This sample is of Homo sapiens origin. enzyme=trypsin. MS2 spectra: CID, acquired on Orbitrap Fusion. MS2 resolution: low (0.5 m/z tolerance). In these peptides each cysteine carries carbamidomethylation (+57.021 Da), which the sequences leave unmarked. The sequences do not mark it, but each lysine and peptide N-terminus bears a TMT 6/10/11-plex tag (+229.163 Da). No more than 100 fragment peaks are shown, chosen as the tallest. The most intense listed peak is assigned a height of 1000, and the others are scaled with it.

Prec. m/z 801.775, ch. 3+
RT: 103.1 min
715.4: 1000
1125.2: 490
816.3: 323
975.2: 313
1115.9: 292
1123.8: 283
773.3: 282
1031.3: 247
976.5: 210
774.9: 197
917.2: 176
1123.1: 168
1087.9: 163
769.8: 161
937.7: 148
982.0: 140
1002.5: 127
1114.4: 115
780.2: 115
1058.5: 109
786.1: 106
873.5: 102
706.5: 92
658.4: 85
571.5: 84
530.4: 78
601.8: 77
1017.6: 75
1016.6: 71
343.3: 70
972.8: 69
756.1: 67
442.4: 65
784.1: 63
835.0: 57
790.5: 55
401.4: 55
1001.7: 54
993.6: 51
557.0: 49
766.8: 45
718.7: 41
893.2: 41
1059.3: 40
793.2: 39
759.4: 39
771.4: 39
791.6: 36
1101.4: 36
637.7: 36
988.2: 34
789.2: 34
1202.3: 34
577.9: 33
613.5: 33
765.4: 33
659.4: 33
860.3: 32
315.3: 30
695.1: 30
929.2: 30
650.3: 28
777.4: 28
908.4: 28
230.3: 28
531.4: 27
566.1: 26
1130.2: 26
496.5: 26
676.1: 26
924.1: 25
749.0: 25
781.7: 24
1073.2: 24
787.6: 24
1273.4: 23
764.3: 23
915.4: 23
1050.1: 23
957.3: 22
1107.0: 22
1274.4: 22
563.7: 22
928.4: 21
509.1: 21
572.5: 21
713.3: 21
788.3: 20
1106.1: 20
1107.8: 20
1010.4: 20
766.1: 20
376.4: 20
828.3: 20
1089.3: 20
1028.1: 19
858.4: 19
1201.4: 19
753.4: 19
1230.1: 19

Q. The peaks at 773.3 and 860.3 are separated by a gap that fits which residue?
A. They sit 87.0 apart, and that matches serine (S) (residue mass 87.0).

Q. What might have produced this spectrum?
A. LVESDSDINANKEELLR (very strong, 99%)

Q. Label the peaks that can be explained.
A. 715.4 y10++; 816.3 y12++; 975.2 b7; 773.3 b5; 1031.3 y16++; 917.2 y14++; 937.7 b13++; 982.0 y15++; 1058.5 b15++; 658.4 b4 or y9++; 571.5 b3; 530.4 y4; 1016.6 y6; 343.3 b1; 442.4 b2; 860.3 b6; 531.4 y4 isotope; 1273.4 b10; 1274.4 b10 isotope; 572.5 b3 isotope

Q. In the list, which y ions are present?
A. y4, y6, y10, y12, y14, y15 and y16.

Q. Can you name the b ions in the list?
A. b1, b2, b3, b5, b6, b7, b10, b13 and b15.

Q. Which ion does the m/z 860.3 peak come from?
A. The ion b6 gives the peak at m/z 860.3; it corresponds to the first 6 residues (LVESDS), charge 1+.